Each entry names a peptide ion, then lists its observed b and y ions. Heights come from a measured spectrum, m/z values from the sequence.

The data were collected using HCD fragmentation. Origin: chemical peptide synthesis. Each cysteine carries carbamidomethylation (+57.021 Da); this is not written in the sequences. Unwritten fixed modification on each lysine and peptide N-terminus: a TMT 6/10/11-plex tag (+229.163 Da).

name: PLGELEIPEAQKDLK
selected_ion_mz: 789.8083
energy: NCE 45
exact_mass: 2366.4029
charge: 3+
data:
  327.223: 50  # b1
  376.276: 350  # y1
  440.307: 280  # b2
  481.326: 20  # y4^2+
  489.360: 579  # y2
  497.328: 230  # b3
  545.355: 20  # y5^2+
  580.874: 60  # y6^2+
  604.387: 180  # y3
  626.371: 839  # b4
  645.395: 20  # y7^2+
  693.922: 140  # y8^2+
  739.455: 490  # b5
  750.464: 20  # y9^2+
  868.498: 999  # b6
  940.032: 20  # b13^2+
  961.645: 80  # y4
  981.582: 220  # b7
  1089.703: 30  # y5
  1160.740: 50  # y6
  1207.677: 20  # b9
  1278.714: 10  # b10
  1289.783: 20  # y7
  1386.836: 170  # y8
  1499.920: 10  # y9

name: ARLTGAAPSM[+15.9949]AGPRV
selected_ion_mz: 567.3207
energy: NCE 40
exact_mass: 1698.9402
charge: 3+
data:
  229.158: 500  # b2^2+
  301.207: 50  # b1
  336.224: 50  # b4^2+
  364.734: 200  # b5^2+
  371.240: 150  # y3
  400.253: 649  # b6^2+
  415.713: 250  # y8^2+
  428.262: 450  # y4
  435.772: 999  # b7^2+
  457.308: 50  # b2
  484.298: 300  # b8^2+
  499.299: 699  # y5
  527.814: 849  # b9^2+
  601.332: 150  # b10^2+
  636.850: 50  # b11^2+
  646.334: 50  # y6
  665.361: 50  # b12^2+
  728.462: 50  # b5
  733.366: 100  # y7
  799.499: 200  # b6
  830.419: 150  # y8
  870.536: 350  # b7
  1054.621: 50  # b9

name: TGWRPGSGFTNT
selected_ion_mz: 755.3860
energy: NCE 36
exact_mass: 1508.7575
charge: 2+
data:
  120.066: 93  # y1
  234.108: 290  # y2
  331.218: 441  # b1
  335.156: 35  # y3
  388.239: 279  # b2
  442.751: 81  # b6^2+
  486.267: 93  # b7^2+
  514.777: 151  # b8^2+
  574.319: 964  # b3
  588.312: 209  # b9^2+
  638.835: 383  # b10^2+
  695.857: 999  # b11^2+
  730.420: 290  # b4
  780.352: 546  # y8
  936.453: 70  # y9
  1028.547: 70  # b8
  1122.533: 46  # y10
  1175.616: 81  # b9
  1179.554: 349  # y11